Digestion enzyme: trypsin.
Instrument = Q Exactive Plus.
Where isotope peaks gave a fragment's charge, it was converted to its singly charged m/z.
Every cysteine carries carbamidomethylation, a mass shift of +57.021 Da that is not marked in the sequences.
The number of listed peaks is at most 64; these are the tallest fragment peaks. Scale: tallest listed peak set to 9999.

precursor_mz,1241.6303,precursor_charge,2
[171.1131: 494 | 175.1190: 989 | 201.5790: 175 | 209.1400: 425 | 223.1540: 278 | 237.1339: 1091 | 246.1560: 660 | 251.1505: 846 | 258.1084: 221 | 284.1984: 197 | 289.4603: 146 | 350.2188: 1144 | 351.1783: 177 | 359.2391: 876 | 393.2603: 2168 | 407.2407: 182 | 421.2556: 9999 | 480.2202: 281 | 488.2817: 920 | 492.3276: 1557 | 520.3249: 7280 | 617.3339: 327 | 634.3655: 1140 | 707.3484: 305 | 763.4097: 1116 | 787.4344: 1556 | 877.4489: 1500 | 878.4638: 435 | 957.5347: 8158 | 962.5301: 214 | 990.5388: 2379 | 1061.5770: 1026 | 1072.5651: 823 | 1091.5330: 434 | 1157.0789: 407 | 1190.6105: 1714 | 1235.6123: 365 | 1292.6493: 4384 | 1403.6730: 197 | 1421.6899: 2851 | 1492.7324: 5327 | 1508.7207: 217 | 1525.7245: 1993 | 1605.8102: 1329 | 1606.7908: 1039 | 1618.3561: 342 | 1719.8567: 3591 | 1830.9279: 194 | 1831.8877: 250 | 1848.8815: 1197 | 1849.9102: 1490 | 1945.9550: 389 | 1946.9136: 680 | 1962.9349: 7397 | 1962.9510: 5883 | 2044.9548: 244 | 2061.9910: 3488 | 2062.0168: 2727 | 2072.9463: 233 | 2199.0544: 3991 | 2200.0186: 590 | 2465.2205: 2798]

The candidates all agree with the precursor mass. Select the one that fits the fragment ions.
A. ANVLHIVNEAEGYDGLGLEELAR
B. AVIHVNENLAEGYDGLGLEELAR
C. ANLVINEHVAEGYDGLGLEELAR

B, i.e. AVIHVNENLAEGYDGLGLEELAR.

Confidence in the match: 99%
Peak identities: y1 +R = 175.1190; y2 +A = 246.1560; y3 +L = 359.2391; y4 +E = 488.2817; y5 +E = 617.3339; y7 +GL = 787.4344; y9 +GL = 957.5347; y10 +D = 1072.5651; y11 +Y = 1235.6123; y12 +G = 1292.6493; y13 +E = 1421.6899; y14 +A = 1492.7324; y15 +L = 1605.8102; y16 +N = 1719.8567; y17 +E = 1848.8815; y18 +N = 1962.9349; y19 +V = 2062.0168; y20 +H = 2199.0544; b2 +AV = 171.1131; b3 +I = 284.1984; b4 +H = 421.2556; b5 +V = 520.3249; b6 +N = 634.3655; b7 +E = 763.4097; b8 +N = 877.4489; b9 +L = 990.5388; b10 +A = 1061.5770; b11 +E = 1190.6105; b14 +GYD = 1525.7245; y13-H2O = 1403.6730; y17-NH3 = 1831.8877; y19-NH3 = 2044.9548; y20-NH3++ = 1091.5330; b14-NH3 = 1508.7207; a4 = 393.2603; a5 = 492.3276; int HV-CO = 209.1400; int IH-CO = 223.1540; int HV = 237.1339; int IH = 251.1505; int AEG = 258.1084; int VIH = 350.2188; int HVN = 351.1783; int HVNE = 480.2202